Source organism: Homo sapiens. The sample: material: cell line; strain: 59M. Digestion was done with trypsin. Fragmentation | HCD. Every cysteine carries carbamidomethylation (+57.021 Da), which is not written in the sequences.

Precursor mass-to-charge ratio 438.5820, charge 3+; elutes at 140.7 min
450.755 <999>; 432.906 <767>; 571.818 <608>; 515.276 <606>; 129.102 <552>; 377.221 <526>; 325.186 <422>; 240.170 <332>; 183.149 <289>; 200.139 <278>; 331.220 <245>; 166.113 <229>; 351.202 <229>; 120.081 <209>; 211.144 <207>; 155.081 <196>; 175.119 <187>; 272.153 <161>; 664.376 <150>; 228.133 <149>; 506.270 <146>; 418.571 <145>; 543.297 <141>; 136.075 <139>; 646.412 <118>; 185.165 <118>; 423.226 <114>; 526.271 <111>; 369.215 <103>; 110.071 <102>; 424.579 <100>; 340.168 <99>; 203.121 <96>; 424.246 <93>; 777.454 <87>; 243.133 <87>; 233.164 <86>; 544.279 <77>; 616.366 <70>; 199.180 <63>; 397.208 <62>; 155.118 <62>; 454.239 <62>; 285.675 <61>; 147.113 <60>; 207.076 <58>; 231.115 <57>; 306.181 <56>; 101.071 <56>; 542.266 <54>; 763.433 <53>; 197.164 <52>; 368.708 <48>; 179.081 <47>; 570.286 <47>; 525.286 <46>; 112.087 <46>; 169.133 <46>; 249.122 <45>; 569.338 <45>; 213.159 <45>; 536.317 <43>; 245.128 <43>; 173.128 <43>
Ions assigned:
| m/z | ion |
|---|---|
| 450.755 | y7++ |
| 432.906 | prec-NH3+++ |
| 571.818 | y9++ |
| 515.276 | y8++ |
| 377.221 | y6++ |
| 183.149 | int(PL-CO) |
| 331.220 | y2 |
| 166.113 | y2++ |
| 120.081 | immonium F |
| 211.144 | int(PL) |
| 175.119 | y1 |
| 272.153 | y4++ |
| 506.270 | y8-H2O++ |
| 543.297 | y4 |
| 423.226 | int(PLPD) |
| 526.271 | y4-NH3 |
| 243.133 | int(IE) |
| 544.279 | b4-NH3 |
| 397.208 | b3-NH3 |
| 368.708 | y6-NH3++ |
| 525.286 | y4-H2O |
| 112.087 | immonium R-NH3 |
| 245.128 | int(FP) |
Likeliest peptide: [Carbamyl]-KIEFPLPDRR
Match probability: 99%
PTMs: carbamylation on the N-terminus
Calculated monoisotopic mass: 1312.7252 Da
Precursor mass error: -0.8 ppm
Protein's organism: Homo sapiens
Neutral mass: 1312.724 Da
Residues the ladder does not order: P5-L6, P7-D8